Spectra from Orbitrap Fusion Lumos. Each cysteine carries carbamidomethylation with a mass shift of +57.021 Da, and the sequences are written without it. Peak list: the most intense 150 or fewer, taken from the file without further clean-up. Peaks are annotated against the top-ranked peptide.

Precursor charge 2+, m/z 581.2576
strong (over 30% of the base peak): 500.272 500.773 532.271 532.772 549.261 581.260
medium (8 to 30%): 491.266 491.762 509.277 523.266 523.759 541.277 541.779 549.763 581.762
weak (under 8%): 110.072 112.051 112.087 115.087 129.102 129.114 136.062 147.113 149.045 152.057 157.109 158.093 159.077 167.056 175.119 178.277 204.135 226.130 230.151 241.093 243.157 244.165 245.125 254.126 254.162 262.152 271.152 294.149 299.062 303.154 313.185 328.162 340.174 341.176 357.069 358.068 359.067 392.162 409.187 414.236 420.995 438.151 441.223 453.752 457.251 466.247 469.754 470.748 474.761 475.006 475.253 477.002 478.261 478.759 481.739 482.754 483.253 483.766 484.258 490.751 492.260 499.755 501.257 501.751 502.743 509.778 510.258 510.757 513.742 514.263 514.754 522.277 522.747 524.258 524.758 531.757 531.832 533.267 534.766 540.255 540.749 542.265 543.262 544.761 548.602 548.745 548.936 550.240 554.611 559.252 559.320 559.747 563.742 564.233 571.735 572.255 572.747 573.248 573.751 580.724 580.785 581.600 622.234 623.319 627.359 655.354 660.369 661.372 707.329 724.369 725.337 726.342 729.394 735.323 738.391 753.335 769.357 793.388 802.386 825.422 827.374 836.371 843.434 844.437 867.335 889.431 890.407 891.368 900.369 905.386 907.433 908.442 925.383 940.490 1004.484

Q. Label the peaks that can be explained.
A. [(112.09, "imm(R-NH3)"), (129.11, "a(1)"), (157.11, "y(1)-H2O"), (158.09, "y(1)-NH3"), (175.12, "y(1)"), (243.16, "a(2)"), (245.13, "y(2)-NH3"), (254.13, "b(2)-NH3"), (262.15, "y(2)"), (271.15, "b(2)"), (303.15, "y(5)-H2O++"), (340.17, "b(3)-H3PO4"), (341.18, "b(3)-H3PO4 isotope"), (392.16, "y(3)-NH3"), (409.19, "y(3)"), (438.15, "b(3)"), (441.22, "b(4)-H3PO4"), (522.28, "y(4)"), (532.27, "p-H3PO4++"), (532.77, "p-H3PO4++ isotope"), (533.27, "p-H3PO4++ 2nd isotope"), (542.27, "b(5)-H3PO4"), (549.26, "p-CH4SO++"), (549.76, "p-CH4SO++ isotope"), (559.32, "y(5)-CH4SO"), (572.26, "p-H2O++"), (572.75, "p-NH3++"), (573.25, "p-NH3++ isotope"), (573.75, "p-NH3++ 2nd isotope"), (581.26, "p++"), (581.76, "p++ isotope"), (622.23, "b(5)-H2O"), (623.32, "y(5)"), (655.35, "b(6)-H3PO4"), (660.37, "y(6)-CH4SO"), (661.37, "y(6)-CH4SO isotope"), (724.37, "y(6)"), (725.34, "a(6)"), (726.34, "a(6) isotope"), (735.32, "b(6)-H2O"), (753.34, "b(6)"), (793.39, "y(7)-H3PO4"), (802.39, "b(7)-H3PO4"), (827.37, "y(7)-CH4SO"), (836.37, "b(7)-CH4SO"), (889.43, "b(8)-H3PO4"), (891.37, "y(7)"), (900.37, "b(7)"), (907.43, "y(8)-H3PO4"), (908.44, "y(8)-H3PO4 isotope")]

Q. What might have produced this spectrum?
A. RNS[+79.9663]TTIM[+15.9949]SR, high, 98%